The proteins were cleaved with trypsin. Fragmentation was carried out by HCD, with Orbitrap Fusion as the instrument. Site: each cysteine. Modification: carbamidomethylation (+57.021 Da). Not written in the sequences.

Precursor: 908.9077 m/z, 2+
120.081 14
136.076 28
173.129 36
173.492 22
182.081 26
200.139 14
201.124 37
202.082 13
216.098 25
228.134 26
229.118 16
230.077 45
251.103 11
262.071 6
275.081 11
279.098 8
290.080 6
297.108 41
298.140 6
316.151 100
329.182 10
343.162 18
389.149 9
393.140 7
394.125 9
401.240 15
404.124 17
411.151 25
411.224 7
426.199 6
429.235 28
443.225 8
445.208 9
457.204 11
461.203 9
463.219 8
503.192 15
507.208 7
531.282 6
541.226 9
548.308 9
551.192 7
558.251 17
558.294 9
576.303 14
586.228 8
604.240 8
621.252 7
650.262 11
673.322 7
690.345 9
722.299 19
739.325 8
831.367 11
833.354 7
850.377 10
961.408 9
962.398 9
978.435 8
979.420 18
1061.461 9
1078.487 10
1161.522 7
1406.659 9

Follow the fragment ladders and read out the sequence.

The precursor appears at m/z 908.9077 with charge 2+; its neutral mass is 1815.801 Da.

For the y series, read from the C-terminus and start from water plus a proton (19.018):
y1 182.081: +163.063 = Y
y2 297.108: +115.027 = D
y3 411.151: +114.043 = N
y? 739.325: +328.174 = a gap that this step does not resolve
Beyond the last y ion, up to the whole peptide (MH+): 1077.48 = a gap that this step does not resolve

From the N-terminus, the b series, with one proton (1.007) as its origin:
b2 201.124: +200.117 = a gap (could be L/I + S, or T + V, in either order)
b3 316.151: +115.027 = D
b4 429.235: +113.084 = L/I
b5 576.303: +147.068 = F
b6 690.345: +114.042 = N
b7 850.377: +160.032 = C(+57.02)
b8 979.420: +129.043 = E
b9 1078.487: +99.067 = V
b? 1406.659: +328.172 = a gap that this step does not resolve
Subtract the last b ion from the whole peptide (MH+, less water): 392.14 = a gap that this step does not resolve

Reading, N- to C-terminus: [gap 200.117]DLFNCEV[gap 328.172]NDY (unresolved stretches are given as masses). L is written for L/I.

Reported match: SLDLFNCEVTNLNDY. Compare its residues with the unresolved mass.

SL accounts for the 200.117 gap (calc. 200.116).
TNL accounts for the 328.172 gap (calc. 328.175).
Total: 1815.799 Da calculated, 1815.801 Da from the precursor.

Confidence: almost certain, 99%
Annotation: {"F immonium": 120.081, "Y immonium": 136.076, "a2": 173.129, "y1": 182.081, "internal NL-CO": 200.139, "b2": 201.124, "internal ND-CO": 202.082, "internal TN": 216.098, "internal NL": 228.134, "internal LD": 229.118, "internal ND": 230.077, "internal NC": 275.081, "y2-H2O": 279.098, "internal CE": 290.080, "y2": 297.108, "b3-H2O": 298.140, "b3": 316.151, "internal TNL": 329.182, "internal LND": 343.162, "internal CEV": 389.149, "y3-H2O": 393.140, "y3-NH3": 394.125, "a4": 401.240, "internal NCE": 404.124, "y3": 411.151, "b4-H2O": 411.224, "b4": 429.235, "internal TNLN": 443.225, "internal NLND": 457.204, "internal NCEV": 503.192, "y4-NH3": 507.208, "a5": 548.308, "internal FNCE": 551.192, "b5-H2O": 558.294, "b5": 576.303, "y5-NH3": 621.252, "b6-NH3": 673.322, "b6": 690.345, "y6-NH3": 722.299, "y6": 739.325, "b7-NH3": 833.354, "b7": 850.377, "b8-H2O": 961.408, "b8-NH3": 962.398, "b8": 979.420, "b9-NH3": 1061.461, "b9": 1078.487, "b10-H2O": 1161.522, "b12": 1406.659}